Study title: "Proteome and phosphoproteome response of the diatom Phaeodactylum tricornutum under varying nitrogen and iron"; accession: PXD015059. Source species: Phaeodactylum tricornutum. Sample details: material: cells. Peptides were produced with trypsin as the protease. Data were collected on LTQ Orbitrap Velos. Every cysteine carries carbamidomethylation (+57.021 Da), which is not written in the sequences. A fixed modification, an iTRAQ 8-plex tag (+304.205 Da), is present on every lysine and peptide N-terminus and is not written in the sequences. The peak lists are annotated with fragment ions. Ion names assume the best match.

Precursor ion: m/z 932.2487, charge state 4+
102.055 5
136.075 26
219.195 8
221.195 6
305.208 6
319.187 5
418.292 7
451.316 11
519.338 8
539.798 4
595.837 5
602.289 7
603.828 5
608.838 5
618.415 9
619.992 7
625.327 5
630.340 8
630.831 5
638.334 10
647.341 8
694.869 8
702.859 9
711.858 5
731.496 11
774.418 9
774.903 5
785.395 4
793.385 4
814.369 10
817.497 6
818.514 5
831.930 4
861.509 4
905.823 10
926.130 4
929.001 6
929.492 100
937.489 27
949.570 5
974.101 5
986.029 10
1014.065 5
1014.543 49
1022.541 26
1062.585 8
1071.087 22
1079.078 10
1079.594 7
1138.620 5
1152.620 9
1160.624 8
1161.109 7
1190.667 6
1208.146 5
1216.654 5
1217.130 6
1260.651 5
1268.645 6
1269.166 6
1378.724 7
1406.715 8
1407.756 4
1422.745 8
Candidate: no reliable match